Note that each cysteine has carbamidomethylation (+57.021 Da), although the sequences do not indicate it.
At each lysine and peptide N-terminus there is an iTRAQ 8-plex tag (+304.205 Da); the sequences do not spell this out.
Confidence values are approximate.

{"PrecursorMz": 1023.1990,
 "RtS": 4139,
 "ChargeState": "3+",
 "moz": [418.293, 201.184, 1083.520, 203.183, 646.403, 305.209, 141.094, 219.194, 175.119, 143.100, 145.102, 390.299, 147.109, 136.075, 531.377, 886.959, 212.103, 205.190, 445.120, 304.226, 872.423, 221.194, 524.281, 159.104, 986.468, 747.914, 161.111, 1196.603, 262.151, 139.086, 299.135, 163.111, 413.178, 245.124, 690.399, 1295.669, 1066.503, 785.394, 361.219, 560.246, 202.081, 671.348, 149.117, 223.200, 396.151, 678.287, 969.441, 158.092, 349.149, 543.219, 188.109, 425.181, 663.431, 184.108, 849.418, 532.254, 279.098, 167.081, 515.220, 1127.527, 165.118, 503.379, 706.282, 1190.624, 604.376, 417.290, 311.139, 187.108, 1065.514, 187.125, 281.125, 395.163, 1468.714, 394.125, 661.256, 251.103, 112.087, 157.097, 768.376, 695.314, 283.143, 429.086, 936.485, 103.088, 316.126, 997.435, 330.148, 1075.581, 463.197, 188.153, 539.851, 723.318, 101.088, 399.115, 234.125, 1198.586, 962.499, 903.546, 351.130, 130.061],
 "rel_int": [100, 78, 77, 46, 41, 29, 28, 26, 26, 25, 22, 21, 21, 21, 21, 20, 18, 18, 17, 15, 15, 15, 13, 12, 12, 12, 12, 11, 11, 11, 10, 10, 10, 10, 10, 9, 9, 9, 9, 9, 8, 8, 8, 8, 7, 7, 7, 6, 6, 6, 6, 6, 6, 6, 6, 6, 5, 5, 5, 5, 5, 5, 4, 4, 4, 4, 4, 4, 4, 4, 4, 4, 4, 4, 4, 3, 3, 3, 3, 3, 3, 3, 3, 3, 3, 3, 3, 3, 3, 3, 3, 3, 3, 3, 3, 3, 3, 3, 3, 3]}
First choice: IIDKEGDDYDVLPNSNFYVSR [almost certain]
Chemical formula: C123[13C]14H211N33[15N]2O44; Monoisotopic mass: 3066.5760 Da; Precursor error: -0.3 ppm; Intensity explained: 56%; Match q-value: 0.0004; Neutral mass: 3066.575 Da; Residues the ladder does not order: G6-D7, Y9-D10
Peak labels:
- 175.119: y1
- 262.151: y2
- 361.219: y3
- 524.281: y4
- 671.348: y5
- 785.394: y6
- 872.423: y7
- 986.468: y8
- 1083.520: y9
- 1196.603: y10
- 1295.669: y11
- 418.293: b1
- 531.377: b2
- 646.403: b3
- 539.851: b4++
- 604.376: b5++
- 690.399: b7++
- 747.914: b8++
- 886.959: b10++
- 936.485: b11++
- 158.092: y1-NH3
- 245.124: y2-NH3
- 768.376: y6-NH3
- 969.441: y8-NH3
- 1065.514: y9-H2O
- 1066.503: y9-NH3
- 1190.624: b16-NH3++
- 390.299: a1
- 503.379: a2
- 184.108: int PN-CO
- 187.108: int VS
- 202.081: int NS
- 212.103: int PN
- 251.103: int DY-CO
- 279.098: int DY
- 281.125: int PNS-H2O
- 283.143: int FY-CO
- 299.135: int PNS
- 311.139: int FY
- 316.126: int NSN
- 349.149: int SNF
- 394.125: int DDY
- 413.178: int PNSN
- 425.181: int NFY
- 463.197: int NSNF
- 560.246: int PNSNF
- 112.087: imm. R-NH3
- 136.075: imm. Y
- 305.209: intact tag

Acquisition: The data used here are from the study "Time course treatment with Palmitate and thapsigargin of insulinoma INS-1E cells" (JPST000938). Species: Rattus rattus. Sample details: material: INS-1E insulinoma cells; strain: INS-1E. Enzymatic digestion was performed using trypsin. Mass spectrometer LTQ Orbitrap Velos, fragmentation HCD.